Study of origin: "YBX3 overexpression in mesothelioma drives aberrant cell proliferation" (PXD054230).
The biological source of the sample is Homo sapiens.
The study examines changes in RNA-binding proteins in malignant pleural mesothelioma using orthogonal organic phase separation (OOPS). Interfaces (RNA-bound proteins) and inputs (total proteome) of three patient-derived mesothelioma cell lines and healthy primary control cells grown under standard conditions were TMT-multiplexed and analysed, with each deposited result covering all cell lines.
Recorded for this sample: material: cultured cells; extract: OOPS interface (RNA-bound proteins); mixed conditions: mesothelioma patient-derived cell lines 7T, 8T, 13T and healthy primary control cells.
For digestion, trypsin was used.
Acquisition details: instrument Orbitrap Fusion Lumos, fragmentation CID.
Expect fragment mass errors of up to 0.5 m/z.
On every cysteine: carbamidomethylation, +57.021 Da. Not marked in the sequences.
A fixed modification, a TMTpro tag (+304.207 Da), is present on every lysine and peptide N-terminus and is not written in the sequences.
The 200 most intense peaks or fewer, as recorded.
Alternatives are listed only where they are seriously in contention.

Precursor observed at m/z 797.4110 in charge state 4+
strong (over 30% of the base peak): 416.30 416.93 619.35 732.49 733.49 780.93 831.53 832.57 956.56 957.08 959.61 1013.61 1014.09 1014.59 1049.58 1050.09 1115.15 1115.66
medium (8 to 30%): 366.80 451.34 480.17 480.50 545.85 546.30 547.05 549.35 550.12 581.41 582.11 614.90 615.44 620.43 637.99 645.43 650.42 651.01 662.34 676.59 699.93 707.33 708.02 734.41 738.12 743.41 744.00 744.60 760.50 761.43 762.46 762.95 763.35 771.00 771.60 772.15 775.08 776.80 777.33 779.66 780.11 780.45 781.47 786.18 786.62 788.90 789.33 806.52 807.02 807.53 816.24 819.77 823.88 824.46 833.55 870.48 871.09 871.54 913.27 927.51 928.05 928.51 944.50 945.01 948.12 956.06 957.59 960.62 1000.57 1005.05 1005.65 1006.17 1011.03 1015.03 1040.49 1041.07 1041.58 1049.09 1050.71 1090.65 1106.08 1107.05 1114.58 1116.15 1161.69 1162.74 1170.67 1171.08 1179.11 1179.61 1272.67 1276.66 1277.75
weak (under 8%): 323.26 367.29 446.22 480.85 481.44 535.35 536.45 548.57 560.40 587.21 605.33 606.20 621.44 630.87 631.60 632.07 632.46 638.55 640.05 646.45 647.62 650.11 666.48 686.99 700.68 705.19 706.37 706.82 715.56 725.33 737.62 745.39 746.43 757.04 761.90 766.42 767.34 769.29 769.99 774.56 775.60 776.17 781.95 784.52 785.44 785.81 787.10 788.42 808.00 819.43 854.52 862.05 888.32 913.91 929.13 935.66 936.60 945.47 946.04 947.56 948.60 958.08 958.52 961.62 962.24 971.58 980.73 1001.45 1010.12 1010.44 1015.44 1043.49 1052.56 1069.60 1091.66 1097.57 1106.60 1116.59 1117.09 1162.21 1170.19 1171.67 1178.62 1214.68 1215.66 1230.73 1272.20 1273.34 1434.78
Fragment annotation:
451.34	y1 +K
645.43	y3 +GH
760.50	y4 +N(deam)
1097.57	y7 +SHL
806.52	y12^2
870.48	y13^2 +Q
927.51	y14^2 +N
956.06	y15^2 +G
1013.61	y16^2 +D
1049.09	y17^2 +A
1114.58	y18^2 +M
619.35	b3 +ENA
732.49	b4 +L
831.53	b5 +V
959.61	b6 +Q
1090.65	b7 +M
1161.69	b8 +A
1276.66	b9 +D
823.88	b13^2
944.50	b15^2 +QL
620.43	b3 13C
646.45	y3 13C
733.49	b4 13C
832.57	b5 13C
960.62	b6 13C
1091.66	b7 13C
Interpretation: ENALVQMADGNQAQLAMSHLN(deam)GHK
Posterior probability: 0.98
Runners-up: n/a
Elemental formula: C122[13C]14H222N36[15N]4O43S2
Precursor error: -1.8 ppm
Matched intensity: 23%
Cleavages seen: 16 of 23
Organism: Homo sapiens
Observed mass: 3185.615 Da
Residues the ladder does not order: E1-A3, Q14-L15, A16-M17, S18-L20, G22-H23